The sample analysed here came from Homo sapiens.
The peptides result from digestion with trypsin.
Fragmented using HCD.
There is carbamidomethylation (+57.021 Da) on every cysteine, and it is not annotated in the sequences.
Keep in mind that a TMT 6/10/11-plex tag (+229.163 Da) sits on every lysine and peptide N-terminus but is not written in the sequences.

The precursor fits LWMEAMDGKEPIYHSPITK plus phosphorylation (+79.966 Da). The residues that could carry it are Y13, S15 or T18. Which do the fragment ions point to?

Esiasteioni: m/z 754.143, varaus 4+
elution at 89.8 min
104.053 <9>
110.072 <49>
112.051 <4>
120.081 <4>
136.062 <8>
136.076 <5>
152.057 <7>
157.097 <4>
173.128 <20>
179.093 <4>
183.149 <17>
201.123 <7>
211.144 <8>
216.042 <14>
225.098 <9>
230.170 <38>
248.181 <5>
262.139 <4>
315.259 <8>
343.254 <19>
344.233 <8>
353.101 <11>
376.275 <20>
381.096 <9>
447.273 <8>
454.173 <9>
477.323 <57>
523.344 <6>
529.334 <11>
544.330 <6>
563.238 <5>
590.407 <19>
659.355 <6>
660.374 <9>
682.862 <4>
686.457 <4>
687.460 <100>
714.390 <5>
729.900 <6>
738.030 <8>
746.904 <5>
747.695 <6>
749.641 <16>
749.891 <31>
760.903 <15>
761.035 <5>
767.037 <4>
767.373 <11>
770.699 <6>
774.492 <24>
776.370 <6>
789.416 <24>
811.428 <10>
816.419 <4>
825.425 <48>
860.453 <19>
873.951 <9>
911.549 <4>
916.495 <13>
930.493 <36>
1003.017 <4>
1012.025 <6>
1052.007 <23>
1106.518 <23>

Y13 carries the modification: LWMEAMDGKEPIY(ph)HSPITK. Y13 fits y5 at 774.492, y6 at 911.549 and b13^2 at 1052.007; the alternative, S15, fails to. Placement on Y13 fits y2 at 477.323, y4 at 687.460 and y5 at 774.492; placement on T18 does not.

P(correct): 99%
Peak assignments: y4 687.460, y2 477.323, imm. H 110.072, b10^2 825.425, whole tag 230.170, b12^2 930.493, p-NH3^4 749.891, y5 774.492, b4 789.416, b13^2 1052.007, b7 1106.518, y1 376.275, b5 860.453, b1 343.254, y3 590.407, int. PI-CO 183.149, p-H2O^4 749.641, b9^2 760.903, imm. Y(ph) 216.042, b2 529.334, int. Y(ph)H-CO 353.101, imm. M 104.053, int. PIY(ph) 454.173, b3 660.374, b11^2 873.951, int. HS 225.098, int. Y(ph)H 381.096, y6-H2O^2 447.273, y4^2 344.233, int. PI 211.144, a1 315.259, b15^3 776.370, int. GKE 544.330, int. DGKE 659.355, imm. Y 136.076, y6 911.549, b10-H2O^2 816.419, y9^2 682.862